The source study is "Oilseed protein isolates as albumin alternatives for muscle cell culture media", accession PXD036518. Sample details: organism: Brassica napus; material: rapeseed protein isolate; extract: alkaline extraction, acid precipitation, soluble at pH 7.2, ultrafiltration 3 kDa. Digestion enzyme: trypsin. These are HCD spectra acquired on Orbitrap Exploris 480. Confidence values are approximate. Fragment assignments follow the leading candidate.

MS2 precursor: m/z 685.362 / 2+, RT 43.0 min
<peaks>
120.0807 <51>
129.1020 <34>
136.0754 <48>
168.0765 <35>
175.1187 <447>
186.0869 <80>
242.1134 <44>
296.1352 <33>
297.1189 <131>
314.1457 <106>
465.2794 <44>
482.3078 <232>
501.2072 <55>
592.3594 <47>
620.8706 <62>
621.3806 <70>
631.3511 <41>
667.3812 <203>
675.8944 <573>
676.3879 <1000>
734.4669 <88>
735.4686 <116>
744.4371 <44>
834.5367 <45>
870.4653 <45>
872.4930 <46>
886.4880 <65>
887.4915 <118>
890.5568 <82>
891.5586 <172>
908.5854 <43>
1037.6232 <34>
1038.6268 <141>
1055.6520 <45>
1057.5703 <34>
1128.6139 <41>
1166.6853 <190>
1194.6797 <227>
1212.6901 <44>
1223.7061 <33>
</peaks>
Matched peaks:
* 175.1187 = y(1)
* 242.1134 = b(2)
* 631.3511 = y(6)
* 744.4371 = y(7)
* 872.4930 = y(8)
* 1057.5703 = y(10)
* 1128.6139 = y(11)
Best hit: [Delta:H(2)C(2)]-TNANAQINTLAGR (confidence 40%)